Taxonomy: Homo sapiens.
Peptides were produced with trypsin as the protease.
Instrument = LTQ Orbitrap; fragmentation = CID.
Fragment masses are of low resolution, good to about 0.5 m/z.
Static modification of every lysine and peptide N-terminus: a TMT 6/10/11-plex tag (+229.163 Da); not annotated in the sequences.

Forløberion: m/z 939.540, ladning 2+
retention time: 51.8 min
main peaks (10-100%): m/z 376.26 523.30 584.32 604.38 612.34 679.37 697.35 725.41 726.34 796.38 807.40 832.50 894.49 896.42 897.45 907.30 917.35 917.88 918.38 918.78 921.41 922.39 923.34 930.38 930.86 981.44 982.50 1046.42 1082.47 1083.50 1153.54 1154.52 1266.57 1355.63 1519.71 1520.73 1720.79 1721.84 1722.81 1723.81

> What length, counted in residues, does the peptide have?
The peptide has 15 residues.

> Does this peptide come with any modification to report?
No, nothing to report.

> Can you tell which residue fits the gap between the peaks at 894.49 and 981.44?
The step is 86.95; serine (S) has residue mass 87.03 and matches it.

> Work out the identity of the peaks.
y1 376.26
y2 523.30
a4 584.32
y3-H2O 604.38
b4 612.34
y4 679.37
a5 697.35
b5 725.41
b5 isotope 726.34
b6 796.38
y6 807.40
y7 894.49
b7 897.45
precursor-H2O^2+ 930.38
y8 981.44
y8 isotope 982.50
y9 1082.47
y9 isotope 1083.50
y10 1153.54
y10 isotope 1154.52
y11 1266.57
b13 1355.63
y14 1519.71
y14 isotope 1520.73

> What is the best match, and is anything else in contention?
- EGPVLATSSGAGVFK 99%

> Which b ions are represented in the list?
b4, b5, b6, b7 and b13.

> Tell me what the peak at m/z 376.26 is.
The peak at m/z 376.26 belongs to y1, i.e. the last residue (K), charge 1+.

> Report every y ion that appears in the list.
y1, y2, y4, y6, y7, y8, y9, y10, y11 and y14.

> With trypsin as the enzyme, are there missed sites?
None.